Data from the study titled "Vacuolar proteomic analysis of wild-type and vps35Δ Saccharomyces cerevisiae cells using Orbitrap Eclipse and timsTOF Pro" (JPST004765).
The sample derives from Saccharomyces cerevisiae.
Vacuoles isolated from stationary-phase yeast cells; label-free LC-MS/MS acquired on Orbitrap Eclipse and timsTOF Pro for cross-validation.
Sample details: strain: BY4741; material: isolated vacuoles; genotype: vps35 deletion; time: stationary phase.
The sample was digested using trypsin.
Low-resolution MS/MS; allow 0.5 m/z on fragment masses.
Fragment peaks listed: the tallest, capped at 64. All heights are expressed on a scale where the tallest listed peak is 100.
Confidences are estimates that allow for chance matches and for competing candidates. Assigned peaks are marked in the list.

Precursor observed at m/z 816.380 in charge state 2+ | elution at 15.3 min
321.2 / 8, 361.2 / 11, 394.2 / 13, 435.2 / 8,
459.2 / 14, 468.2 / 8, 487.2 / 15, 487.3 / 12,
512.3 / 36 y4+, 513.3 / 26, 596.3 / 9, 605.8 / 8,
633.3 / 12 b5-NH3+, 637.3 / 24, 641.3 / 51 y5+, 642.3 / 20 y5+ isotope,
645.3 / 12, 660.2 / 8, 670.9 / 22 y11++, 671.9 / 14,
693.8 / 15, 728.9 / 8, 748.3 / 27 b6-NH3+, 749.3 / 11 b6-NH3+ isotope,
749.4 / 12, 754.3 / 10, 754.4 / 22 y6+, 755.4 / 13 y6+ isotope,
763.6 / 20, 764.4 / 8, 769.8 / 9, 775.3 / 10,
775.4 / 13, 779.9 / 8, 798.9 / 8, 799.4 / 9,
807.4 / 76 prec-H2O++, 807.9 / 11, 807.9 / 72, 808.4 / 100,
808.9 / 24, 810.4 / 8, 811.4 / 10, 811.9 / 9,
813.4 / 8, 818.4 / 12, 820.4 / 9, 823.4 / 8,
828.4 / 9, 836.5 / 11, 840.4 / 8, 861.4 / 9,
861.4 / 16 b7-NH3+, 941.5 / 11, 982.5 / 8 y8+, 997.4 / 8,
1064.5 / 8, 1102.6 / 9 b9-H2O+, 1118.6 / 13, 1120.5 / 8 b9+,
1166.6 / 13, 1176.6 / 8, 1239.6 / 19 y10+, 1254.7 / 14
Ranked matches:
1. QYTEQDIIESYSR | 0.99
PTMs: none | Elemental formula: C70H106N18O27 | Calculated monoisotopic mass: 1630.7475 Da | Share of listed intensity explained: 33% | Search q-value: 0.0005 | Precursor neutral mass: 1630.745 Da